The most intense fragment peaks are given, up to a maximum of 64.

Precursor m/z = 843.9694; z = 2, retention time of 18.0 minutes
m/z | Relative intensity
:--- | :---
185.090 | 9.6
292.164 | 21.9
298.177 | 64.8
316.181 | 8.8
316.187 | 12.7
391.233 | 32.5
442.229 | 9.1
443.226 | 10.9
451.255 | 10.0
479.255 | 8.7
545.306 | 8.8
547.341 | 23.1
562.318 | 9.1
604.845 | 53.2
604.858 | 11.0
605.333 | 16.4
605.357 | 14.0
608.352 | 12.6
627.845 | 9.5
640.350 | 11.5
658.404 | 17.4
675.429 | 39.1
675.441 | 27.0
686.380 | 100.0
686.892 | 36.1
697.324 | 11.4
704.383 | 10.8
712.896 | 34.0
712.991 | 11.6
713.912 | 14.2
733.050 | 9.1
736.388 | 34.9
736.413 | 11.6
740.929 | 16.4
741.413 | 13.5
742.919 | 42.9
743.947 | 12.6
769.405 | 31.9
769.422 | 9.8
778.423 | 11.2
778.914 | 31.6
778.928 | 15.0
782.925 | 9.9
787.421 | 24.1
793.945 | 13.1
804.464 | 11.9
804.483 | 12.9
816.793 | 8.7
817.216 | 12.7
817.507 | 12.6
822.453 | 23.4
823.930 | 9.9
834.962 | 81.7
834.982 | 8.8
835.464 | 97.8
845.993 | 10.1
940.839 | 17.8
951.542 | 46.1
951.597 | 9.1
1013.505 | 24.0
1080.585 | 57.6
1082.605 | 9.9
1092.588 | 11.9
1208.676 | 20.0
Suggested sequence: TTIYKEFEKRKML (prob. 99%)
Mods: none; Chemical formula: C77H127N19O21S; Mass error: +4.0 ppm; Matched intensity: 63%; Bonds covered: 11 of 12; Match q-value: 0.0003; Protein's organism: Mus musculus; Order taken from the database: none
Peak annotations:
185.090	b2-H2O
292.164	internal YK
298.177	b3-H2O
316.187	b3
391.233	y3
442.229	b7 2+
451.255	a4
479.255	b4
547.341	y4
604.845	y9 2+
640.350	b10-NH3 2+
658.404	y5-NH3
675.429	y5
686.380	y10 2+
704.383	b11-NH3 2+
712.896	b11 2+
736.388	b6
742.919	y11 2+
769.405	b12-H2O 2+
778.423	b12 2+
778.928	b12 2+ 13C
804.483	y6
834.962	parent-H2O 2+
835.464	parent-NH3 2+
951.542	y7
1080.585	y8
1208.676	y9

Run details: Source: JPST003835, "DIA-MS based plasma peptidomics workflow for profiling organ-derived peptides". The sample derives from Mus musculus. Experimental condition: material: kidney; extract: endogenous peptide extract. Digestion: none; peptides measured without protease treatment. Mass spectrometer: timsTOF HT.